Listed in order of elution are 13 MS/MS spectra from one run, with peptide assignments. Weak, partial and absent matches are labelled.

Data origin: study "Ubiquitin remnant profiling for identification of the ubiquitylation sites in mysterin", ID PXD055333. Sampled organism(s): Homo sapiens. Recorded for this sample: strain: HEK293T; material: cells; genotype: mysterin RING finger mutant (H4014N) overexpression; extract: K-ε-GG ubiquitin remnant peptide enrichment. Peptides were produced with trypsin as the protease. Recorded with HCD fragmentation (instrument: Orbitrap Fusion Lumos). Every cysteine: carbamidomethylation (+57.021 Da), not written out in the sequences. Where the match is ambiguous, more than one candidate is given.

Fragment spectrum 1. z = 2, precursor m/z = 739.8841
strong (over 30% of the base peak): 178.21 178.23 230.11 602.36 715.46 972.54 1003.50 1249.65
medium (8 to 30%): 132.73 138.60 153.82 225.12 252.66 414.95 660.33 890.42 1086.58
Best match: TQYNEQINK(gg)VK
Est. probability: 0.90
Alternatives: TQYNEQINKVK(gg) [0.10]
Localization is not certain.
Theoretical neutral mass: 1477.7525 Da; Error: +0.8 ppm; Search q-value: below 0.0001; Taxon: Homo sapiens; Neutral mass: 1477.754 Da
Peak assignments under the best match:
- 230.11: b2
- 602.36: y4
- 972.54: y7
- 1086.58: y8
- 1249.65: y9

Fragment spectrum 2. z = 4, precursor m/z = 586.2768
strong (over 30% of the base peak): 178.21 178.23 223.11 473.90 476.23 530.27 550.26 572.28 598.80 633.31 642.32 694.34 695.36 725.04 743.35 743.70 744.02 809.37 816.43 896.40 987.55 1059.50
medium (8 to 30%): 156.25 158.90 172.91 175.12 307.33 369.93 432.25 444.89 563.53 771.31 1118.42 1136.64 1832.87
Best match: (pyro)-QLK(gg)HRPSDHSYSDSTEMVK
Est. probability: 0.90
Theoretical neutral mass: 2341.0757 Da; Error: +1.0 ppm; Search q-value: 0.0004; Taxon: Homo sapiens; Neutral mass: 2341.078 Da
Peak assignments:
- 530.27: b8^2
- 550.26: b13^3
- 598.80: b9^2
- 633.31: b10-H2O^2
- 642.32: b10^2
- 694.34: y6
- 809.37: y7
- 896.40: y8
- 1059.50: y17^2

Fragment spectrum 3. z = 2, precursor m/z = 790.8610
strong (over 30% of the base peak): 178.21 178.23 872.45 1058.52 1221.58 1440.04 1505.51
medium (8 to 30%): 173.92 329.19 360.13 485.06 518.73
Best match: CAQYWPQK(gg)EEK
Est. probability: 0.75
Alternatives: CAQYWPQKEEK(gg) [0.15]
Localization is not certain.
Taxon: Homo sapiens; Neutral mass: 1579.707 Da
Peak assignments under the best match:
- 360.13: b3
- 872.45: y6
- 1058.52: y7
- 1221.58: y8

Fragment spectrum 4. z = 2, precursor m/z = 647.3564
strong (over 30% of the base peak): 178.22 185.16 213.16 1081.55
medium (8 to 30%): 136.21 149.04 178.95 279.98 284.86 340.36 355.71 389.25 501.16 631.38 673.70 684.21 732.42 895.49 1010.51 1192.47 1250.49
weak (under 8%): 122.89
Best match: LVADYTLEK(gg)K
Est. probability: 0.80
Alternatives: LVADYTLEKK(gg) [0.20]
Localization is not certain.
Taxon: Homo sapiens; Neutral mass: 1292.698 Da
Peak assignments under the best match:
- 185.16: a2
- 213.16: b2
- 389.25: y2
- 631.38: y4
- 732.42: y5
- 895.49: y6
- 1010.51: y7
- 1081.55: y8

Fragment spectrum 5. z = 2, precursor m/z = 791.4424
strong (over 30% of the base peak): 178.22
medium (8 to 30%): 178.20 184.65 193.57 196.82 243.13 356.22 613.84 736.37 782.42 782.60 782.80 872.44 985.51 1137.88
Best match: LEILQIHTK(gg)NMK
Est. probability: 0.75
Alternatives: LEILQIHTKNMK(gg) [0.15]
Localization is not certain.
Taxon: Homo sapiens; Neutral mass: 1580.870 Da
Peak assignments under the best match:
- 243.13: b2
- 356.22: b3
- 613.84: y9^2
- 872.44: y6

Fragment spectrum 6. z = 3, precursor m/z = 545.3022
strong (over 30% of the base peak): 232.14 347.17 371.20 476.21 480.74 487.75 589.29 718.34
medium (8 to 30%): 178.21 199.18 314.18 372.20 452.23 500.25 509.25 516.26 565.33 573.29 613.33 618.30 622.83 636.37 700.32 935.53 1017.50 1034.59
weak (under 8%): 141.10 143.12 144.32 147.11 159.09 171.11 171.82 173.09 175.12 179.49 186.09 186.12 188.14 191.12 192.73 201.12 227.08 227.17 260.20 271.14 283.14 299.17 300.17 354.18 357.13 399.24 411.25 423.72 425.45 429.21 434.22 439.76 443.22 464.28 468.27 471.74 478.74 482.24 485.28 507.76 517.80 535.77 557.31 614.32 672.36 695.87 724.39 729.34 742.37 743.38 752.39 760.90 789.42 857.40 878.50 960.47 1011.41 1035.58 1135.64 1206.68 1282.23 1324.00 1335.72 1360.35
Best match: LGQEATVGK(gg)ATGFLK
Est. probability: 0.90
Theoretical neutral mass: 1632.8835 Da; Error: +0.8 ppm; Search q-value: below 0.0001; Taxon: Homo sapiens; Neutral mass: 1632.885 Da
Peak assignments:
- 143.12: a2
- 147.11: y1
- 171.11: b2
- 260.20: y2
- 299.17: b3
- 439.76: y7^2
- 464.28: y4
- 468.27: y8^2
- 517.80: y9^2
- 565.33: y5
- 614.32: b12^2
- 636.37: y6
- 752.39: y14-NH3^2
- 760.90: y14^2
- 878.50: y7
- 935.53: y8
- 1034.59: y9
- 1135.64: y10
- 1206.68: y11
- 1335.72: y12

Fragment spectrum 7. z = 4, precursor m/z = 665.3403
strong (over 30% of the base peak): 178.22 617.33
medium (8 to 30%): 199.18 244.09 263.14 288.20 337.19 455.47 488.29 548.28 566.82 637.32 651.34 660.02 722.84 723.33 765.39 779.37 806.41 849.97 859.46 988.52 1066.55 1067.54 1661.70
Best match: KVENEDMNKDQILLEK(gg)EAELR
Est. probability: 0.90
Theoretical neutral mass: 2657.3330 Da; Error: -0.4 ppm; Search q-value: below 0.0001; Taxon: Homo sapiens; Neutral mass: 2657.332 Da
Peak assignments:
- 288.20: y2
- 488.29: y4
- 617.33: y5
- 722.84: b12^2
- 779.37: b13^2
- 849.97: y13^2
- 859.46: y6
- 988.52: y7

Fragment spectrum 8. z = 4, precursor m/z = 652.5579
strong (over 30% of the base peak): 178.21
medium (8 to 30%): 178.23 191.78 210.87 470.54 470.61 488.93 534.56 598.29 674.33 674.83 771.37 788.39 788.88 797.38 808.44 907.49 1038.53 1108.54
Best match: SMHEFSAK(gg)DIDGHMVNLDKYR
Est. probability: 0.90
Theoretical neutral mass: 2606.2006 Da; Error: +0.7 ppm; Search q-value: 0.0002; Taxon: Homo sapiens; Neutral mass: 2606.202 Da
Peak assignments:
- 674.33: y11^2
- 674.83: y11^2+i
- 788.39: y13^2
- 808.44: y6
- 907.49: y7
- 1038.53: y8

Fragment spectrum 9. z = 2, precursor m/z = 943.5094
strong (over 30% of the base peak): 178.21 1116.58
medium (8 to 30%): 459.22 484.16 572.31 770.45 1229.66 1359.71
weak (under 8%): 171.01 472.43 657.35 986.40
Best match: VVSK(gg)EIPVESIEEVSK
Est. probability: 0.60
Alternatives: other [0.40]
Neutral mass: 1885.004 Da
Peak assignments:
- 459.22: SK(gg)E internal
- 572.31: SK(gg)EI internal
- 657.35: b5
- 770.45: b6
- 1116.58: y10
- 1229.66: y11

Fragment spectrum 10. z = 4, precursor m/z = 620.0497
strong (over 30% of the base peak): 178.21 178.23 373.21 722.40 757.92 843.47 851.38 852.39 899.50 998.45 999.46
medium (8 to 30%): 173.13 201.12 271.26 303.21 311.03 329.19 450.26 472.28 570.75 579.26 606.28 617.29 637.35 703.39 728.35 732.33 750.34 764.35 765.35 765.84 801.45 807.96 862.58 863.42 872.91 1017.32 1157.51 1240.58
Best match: GGK(gg)FHMVDGNVSGEFTDLVPEK
Est. probability: 0.60
Alternatives: other [0.40]
Neutral mass: 2476.170 Da
Peak assignments:
- 329.19: a3
- 373.21: y3
- 472.28: y4
- 570.75: b10-NH3^2
- 579.26: b10^2
- 765.35: b14^2
- 801.45: y7
- 1157.51: b10

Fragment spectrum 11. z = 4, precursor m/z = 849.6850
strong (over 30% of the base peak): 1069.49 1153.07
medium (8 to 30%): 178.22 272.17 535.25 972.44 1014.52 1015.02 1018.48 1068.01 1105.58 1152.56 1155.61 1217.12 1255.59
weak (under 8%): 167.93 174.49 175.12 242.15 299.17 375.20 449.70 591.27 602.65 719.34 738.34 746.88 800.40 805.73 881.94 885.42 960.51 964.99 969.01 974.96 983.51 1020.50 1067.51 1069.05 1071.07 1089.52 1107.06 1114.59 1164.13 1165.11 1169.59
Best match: LK(gg)ETAENSLKKPVTDCVISVPSFFTDAER
Est. probability: 0.45
Alternatives: LKETAENSLK(gg)KPVTDCVISVPSFFTDAER [0.25]; LKETAENSLKK(gg)PVTDCVISVPSFFTDAER [0.20]
Localization is not certain.
Taxon: Homo sapiens; Neutral mass: 3394.711 Da
Peak assignments under the best match:
- 175.12: y1
- 375.20: y3
- 535.25: y9^2
- 591.27: y5
- 738.34: y6
- 885.42: y7
- 964.99: b16^2
- 972.44: y8
- 1014.52: b17^2
- 1015.02: b17^2+i
- 1020.50: y18^2
- 1069.49: y9
- 1071.07: b18^2
- 1105.58: b19-H2O^2
- 1114.59: b19^2
- 1155.61: b20-NH3^2
- 1164.13: b20^2
- 1255.59: y11

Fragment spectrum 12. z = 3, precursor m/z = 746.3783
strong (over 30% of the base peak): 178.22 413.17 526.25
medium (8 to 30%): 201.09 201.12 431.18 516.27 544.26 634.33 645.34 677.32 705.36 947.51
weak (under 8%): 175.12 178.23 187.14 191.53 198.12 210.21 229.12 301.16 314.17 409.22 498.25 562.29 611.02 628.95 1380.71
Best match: EALLGDTGTGDFLK(gg)APQSFR
Est. probability: 0.90
Theoretical neutral mass: 2236.1124 Da; Error: +0.3 ppm; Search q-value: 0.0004; Taxon: Homo sapiens; Neutral mass: 2236.113 Da
Peak assignments:
- 175.12: y1
- 201.09: b2
- 314.17: b3
- 409.22: y3
- 634.33: y5
- 705.36: y6
- 947.51: y7

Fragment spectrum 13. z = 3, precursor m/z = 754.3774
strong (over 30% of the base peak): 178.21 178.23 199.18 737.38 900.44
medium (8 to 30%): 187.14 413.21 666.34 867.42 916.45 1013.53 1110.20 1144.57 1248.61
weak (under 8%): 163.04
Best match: LIEEK(gg)DFQMLYAYDQLK
Est. probability: 0.90
Theoretical neutral mass: 2260.1086 Da; Error: +0.8 ppm; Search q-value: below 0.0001; Taxon: Homo sapiens; Neutral mass: 2260.110 Da
Peak assignments:
- 199.18: a2
- 413.21: b6-NH3^2
- 666.34: y5
- 737.38: y6
- 900.44: y7
- 1013.53: y8
- 1144.57: y9
- 1248.61: b9